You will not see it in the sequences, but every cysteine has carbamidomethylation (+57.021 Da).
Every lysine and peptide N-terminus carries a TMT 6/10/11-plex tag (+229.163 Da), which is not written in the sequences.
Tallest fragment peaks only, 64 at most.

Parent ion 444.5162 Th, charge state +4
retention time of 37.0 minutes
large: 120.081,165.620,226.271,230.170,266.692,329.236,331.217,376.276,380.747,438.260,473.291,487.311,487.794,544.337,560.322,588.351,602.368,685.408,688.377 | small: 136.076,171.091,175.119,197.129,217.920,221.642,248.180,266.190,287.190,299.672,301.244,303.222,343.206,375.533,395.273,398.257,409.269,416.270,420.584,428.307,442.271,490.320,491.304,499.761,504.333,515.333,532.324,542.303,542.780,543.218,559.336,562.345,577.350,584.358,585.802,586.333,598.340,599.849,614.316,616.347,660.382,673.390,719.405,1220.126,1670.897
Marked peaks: y1 175.119 | tag ion 230.170 | y2 2+ 266.692 | a1 301.244 | b1 329.236 | y4 2+ 380.747 | b2-H2O 398.257 | b2 416.270 | y5 2+ 438.260 | b3 473.291 | y6 2+ 487.794 | a4 532.324 | y7 2+ 544.337 | b4 560.322 | y8-NH3 2+ 599.849 | a5 660.382 | b5 688.377
Likeliest peptide: VSGSQIVDIDKR
How sure: confident
Could also be: none close
Modified residues: only the fixed ones
Share of listed intensity explained: 42%
Bonds covered: 10 of 11
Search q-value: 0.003
Residues the ladder does not order: I9-D10

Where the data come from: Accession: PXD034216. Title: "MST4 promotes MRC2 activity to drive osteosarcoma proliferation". Species sampled: Homo sapiens. Experimental condition: strain: SaOS-2; material: osteosarcoma cells; tmt mix: MST4 overexpression and empty vector control, three replicates each. Protease used: trypsin. Instrument and fragmentation method: Orbitrap Fusion, HCD.